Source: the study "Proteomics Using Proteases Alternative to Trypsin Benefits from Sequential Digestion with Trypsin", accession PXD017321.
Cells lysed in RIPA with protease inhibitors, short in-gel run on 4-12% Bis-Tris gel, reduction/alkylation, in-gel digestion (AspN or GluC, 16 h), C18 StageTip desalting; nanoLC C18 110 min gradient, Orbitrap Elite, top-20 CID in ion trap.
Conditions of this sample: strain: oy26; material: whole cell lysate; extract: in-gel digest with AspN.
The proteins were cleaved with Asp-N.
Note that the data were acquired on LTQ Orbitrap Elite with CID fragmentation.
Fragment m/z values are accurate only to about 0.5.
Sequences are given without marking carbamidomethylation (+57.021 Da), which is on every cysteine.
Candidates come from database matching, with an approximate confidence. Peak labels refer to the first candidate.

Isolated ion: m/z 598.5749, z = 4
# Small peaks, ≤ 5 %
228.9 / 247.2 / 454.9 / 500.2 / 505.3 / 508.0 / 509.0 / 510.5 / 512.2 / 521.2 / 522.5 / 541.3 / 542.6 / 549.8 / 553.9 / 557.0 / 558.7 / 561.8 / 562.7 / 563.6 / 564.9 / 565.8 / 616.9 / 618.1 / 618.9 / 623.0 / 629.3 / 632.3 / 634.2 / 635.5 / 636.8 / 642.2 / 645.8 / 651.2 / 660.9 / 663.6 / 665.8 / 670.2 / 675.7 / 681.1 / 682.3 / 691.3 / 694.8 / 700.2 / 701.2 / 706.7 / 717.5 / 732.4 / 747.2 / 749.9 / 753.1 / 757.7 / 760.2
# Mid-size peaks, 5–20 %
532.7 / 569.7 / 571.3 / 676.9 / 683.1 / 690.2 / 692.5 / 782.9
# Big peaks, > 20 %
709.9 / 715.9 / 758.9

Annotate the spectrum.
618.9 y11 2+ | 717.5 b12 2+ | 683.1 b18 3+ | 715.9 b19 3+ | 758.9 b20 3+ | 709.9 b19-H2O 3+

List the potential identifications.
{"AIQKVFARQIYDSRGNPTVEV": "good, 95%"}

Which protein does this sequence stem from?
Enolase 1-1 (eno101, P40370), residues 2 to 22.

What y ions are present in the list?
y11.

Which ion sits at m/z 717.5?
What appears at m/z 717.5 is b12 2+, namely the first 12 residues (AIQKVFARQIYD), charge 2+.